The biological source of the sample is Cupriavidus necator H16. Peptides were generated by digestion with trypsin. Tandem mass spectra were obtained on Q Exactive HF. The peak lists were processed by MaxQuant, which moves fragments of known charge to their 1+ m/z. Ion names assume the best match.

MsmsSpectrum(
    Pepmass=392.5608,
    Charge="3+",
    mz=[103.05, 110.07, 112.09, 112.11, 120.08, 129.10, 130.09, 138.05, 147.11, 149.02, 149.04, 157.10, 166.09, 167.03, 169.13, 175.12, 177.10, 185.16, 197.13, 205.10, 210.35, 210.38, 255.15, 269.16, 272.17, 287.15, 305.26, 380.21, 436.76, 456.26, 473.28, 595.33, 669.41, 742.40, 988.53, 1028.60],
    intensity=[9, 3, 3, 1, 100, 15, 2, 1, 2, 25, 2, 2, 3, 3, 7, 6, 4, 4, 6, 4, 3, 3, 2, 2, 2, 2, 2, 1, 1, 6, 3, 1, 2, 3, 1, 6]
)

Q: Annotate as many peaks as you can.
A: 175.12 y1+; 272.17 y2+; 456.26 y4+; 380.21 y6++; 436.76 y7++; 1028.60 y9+; 205.10 b2+; 255.15 y2-NH3+; 595.33 y5-NH3+; 742.40 y6-NH3+; 177.10 a2+; 129.10 internal GV-CO; 157.10 internal GV; 112.09 Imm-R-NH3; 120.08 Imm-F

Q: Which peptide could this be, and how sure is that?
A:
* FGVIFRPSPR (99%)

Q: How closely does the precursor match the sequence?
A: Compared with the calculated m/z (392.5610), the error amounts to -0.5 ppm.

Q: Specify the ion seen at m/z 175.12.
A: Peak m/z 175.12 -> y1+: the last residue (R), charge 1+.